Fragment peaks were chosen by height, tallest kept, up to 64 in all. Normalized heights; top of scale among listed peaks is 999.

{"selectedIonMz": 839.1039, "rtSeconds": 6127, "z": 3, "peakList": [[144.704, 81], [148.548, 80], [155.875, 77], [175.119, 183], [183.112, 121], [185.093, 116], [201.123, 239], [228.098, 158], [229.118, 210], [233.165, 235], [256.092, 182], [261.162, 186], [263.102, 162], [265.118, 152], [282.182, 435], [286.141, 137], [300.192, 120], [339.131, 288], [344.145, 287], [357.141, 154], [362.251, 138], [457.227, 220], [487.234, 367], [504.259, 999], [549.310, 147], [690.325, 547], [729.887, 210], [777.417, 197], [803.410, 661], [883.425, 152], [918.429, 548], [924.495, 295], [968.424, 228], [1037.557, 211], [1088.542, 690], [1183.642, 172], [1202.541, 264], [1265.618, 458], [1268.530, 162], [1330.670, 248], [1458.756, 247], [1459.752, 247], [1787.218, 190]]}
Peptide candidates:
#1 DGTTLDDLLIKELGIDLGEPMTR, highly likely
PTMs: none
Molecular formula: C108H183N27O39S
Mass error: +0.5 ppm
Cleavages seen: 8 of 22
Protein match: ferroxidase (MMYC01_202301, A0A175W8Z4)
Species: Madurella mycetomatis
Stretches of unproven order: D1-I10, E12-L13, G14-I15, G18-E19, P20-T22
Identified fragments:
175.119,y1
201.123,internal LD-28
229.118,internal LD
256.092,b3-18
286.141,internal GID
344.145,internal LDD
357.141,b4-18
457.227,internal LDDL
487.234,y4-17
504.259,y4
690.325,y6
729.887,y13^2
777.417,y14-18^2
803.410,y7
918.429,y8
1088.542,y10
1330.670,y12
1458.756,y13
1459.752,y13+i

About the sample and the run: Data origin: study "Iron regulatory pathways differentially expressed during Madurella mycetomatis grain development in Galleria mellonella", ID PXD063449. Sample species: Madurella mycetomatis. Conditions of this sample: strain: MM55; material: mycelia; treatment: iron limitation; time: 7 days; medium: iron-deplete yeast nitrogen base with glucose and glutamine, pH 6.5; extract: SDS lysate, FASP tryptic digest. Digest: trypsin. The measurements used Q Exactive as the mass spectrometer and HCD for fragmentation.